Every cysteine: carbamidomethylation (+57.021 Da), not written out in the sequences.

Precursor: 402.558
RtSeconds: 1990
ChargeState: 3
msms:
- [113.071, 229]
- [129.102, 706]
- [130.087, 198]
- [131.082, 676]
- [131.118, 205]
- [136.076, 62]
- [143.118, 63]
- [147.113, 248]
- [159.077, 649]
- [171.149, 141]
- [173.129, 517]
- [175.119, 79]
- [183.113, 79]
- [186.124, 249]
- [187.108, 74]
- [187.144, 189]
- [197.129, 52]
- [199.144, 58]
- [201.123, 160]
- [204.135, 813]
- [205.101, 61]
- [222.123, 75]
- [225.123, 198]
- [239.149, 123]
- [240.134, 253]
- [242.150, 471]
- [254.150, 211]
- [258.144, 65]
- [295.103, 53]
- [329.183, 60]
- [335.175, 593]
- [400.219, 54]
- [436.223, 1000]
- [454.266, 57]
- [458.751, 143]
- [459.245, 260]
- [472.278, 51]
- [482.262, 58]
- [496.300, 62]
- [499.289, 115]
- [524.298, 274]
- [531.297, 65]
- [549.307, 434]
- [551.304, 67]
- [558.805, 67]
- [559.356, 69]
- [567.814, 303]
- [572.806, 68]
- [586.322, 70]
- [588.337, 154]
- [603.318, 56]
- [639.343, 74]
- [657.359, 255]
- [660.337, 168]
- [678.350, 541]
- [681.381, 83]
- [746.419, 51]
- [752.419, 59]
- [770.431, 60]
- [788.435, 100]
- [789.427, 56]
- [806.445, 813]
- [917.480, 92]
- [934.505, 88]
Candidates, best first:
  ASLQKELTMGK (firm, 99%)
Matched intensity: 81% | Bond coverage: 10 of 10 | Order not fixed by the main ion series: none
Annotation:
y1+ 147.113
y2+ 204.135
y3+ 335.175
y4+ 436.223
y5+ 549.307
y6+ 678.350
y7+ 806.445
y8+ 934.505
y9++ 524.298
y10++ 567.814
b2+ 159.077
b4+ 400.219
b6+ 657.359
b6++ 329.183
y1-H2O+ 129.102
y1-NH3+ 130.087
y2-H2O+ 186.124
y2-NH3+ 187.108
y5-H2O+ 531.297
y6-H2O+ 660.337
y7-H2O+ 788.435
y8-NH3+ 917.480
y8-H2O++ 458.751
y8-NH3++ 459.245
y10-H2O++ 558.805
b3-H2O+ 254.150
b6-H2O+ 639.343
a2+ 131.082
int. SL-CO 173.129
int. SL-H2O 183.113
int. SL 201.123
int. KE-H2O 240.134
int. LQ 242.150
int. KE 258.144
int. KELT 472.278
int. LQKE 499.289

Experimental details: The sample analysed here came from Homo sapiens. The digest was prepared with trypsin. Tandem mass spectra were obtained by HCD.